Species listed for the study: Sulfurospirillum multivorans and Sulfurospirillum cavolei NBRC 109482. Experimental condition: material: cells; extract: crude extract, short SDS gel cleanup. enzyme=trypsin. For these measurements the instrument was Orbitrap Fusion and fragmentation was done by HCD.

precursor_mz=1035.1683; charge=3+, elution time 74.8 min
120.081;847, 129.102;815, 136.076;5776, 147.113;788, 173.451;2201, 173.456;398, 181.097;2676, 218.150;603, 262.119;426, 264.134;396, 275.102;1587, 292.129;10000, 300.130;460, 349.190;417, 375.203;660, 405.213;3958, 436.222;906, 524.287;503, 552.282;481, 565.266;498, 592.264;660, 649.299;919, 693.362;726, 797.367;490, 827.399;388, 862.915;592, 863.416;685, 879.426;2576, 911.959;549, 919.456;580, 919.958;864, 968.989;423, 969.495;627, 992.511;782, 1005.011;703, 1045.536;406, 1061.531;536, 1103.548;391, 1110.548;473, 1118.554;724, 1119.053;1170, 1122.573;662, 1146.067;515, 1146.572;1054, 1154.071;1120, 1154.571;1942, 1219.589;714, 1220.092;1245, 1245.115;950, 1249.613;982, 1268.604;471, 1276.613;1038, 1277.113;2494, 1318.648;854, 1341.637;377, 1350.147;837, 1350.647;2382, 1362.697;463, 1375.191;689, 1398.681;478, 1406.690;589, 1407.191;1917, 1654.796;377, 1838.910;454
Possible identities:
1. YQLFNMANNAVLASGM(+15.99)IEQIGEKESMAK (confidence 99%)
PTMs: oxidation on M16
Elemental formula: C133H215N35O44S3
Theoretical neutral mass: 3102.4824 Da
Precursor mass error: +0.2 ppm
Explained intensity: 80%
Bond coverage: 21 of 27
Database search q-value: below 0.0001
Source protein: Acetate kinase (ackA, A0AA86ALM5)
Explained peaks: 120.081 [immonium F]; 129.102 [y1-18]; 136.076 [immonium Y]; 147.113 [y1]; 218.150 [y2]; 262.119 [int FN]; 264.134 [a2]; 275.102 [b2-17]; 292.129 [b2]; 300.130 [int ANN]; 349.190 [y3]; 375.203 [int LFN]; 405.213 [b3]; 436.222 [y4]; 524.287 [a4]; 552.282 [b4]; 565.266 [y5]; 649.299 [b5-17]; 693.362 [y6]; 797.367 [b6]; 827.399 [y15^2]; 862.915 [y16^2]; 863.416 [y16^2 M+1]; 879.426 [y8]; 919.456 [y17^2]; 919.958 [y17^2 M+1]; 968.989 [y18^2]; 969.495 [y18^2 M+1]; 992.511 [y9]; 1061.531 [y20^2]; 1103.548 [y10-17]; 1118.554 [y21^2]; 1119.053 [y21^2 M+1]; 1154.071 [y22^2]; 1154.571 [y22^2 M+1]; 1219.589 [y23^2]; 1220.092 [y23^2 M+1]; 1249.613 [y11]; 1276.613 [y24^2]; 1277.113 [y24^2 M+1]; 1341.637 [y25-17^2]; 1350.147 [y25^2]; 1350.647 [y25^2 M+1]; 1362.697 [y12]; 1406.690 [y26^2]; 1407.191 [y26^2 M+1]